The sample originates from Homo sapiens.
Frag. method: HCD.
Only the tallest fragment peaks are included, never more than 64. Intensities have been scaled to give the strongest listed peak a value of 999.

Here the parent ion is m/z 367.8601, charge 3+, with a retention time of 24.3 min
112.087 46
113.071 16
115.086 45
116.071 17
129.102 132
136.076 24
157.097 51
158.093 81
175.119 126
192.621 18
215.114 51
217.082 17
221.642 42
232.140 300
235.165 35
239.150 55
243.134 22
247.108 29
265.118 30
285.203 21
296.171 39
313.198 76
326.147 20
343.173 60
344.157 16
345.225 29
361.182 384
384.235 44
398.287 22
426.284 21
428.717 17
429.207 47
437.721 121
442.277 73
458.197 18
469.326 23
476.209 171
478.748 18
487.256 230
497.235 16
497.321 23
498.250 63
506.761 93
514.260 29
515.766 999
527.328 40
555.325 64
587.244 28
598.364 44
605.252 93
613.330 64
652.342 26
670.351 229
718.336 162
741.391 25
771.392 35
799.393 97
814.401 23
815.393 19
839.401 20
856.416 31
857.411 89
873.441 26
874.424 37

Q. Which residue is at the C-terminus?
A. Arginine (R)

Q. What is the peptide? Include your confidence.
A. AGVRLEDEGR (99%)

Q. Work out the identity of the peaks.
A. 112.087 is Imm-R-NH3 | 129.102 is internal GV-CO | 157.097 is internal GV | 158.093 is y1-NH3 | 175.119 is y1 | 192.621 is b4++ | 215.114 is y2-NH3 | 232.140 is y2 | 243.134 is internal LE | 313.198 is internal GVR | 343.173 is y3-H2O | 344.157 is y3-NH3 | 361.182 is y3 | 384.235 is b4 | 426.284 is internal GVRL | 428.717 is y7-H2O++ | 429.207 is y7-NH3++ | 437.721 is y7++ | 458.197 is y4-H2O | 469.326 is a5 | 476.209 is y4 | 487.256 is y8++ | 497.321 is b5 | 506.761 is y9-H2O++ | 514.260 is internal RLED | 515.766 is y9++ | 587.244 is y5-H2O | 605.252 is y5 | 718.336 is y6 | 741.391 is b7 | 857.411 is y7-NH3

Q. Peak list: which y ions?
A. y1, y2, y3, y4, y5, y6, y7, y8 and y9.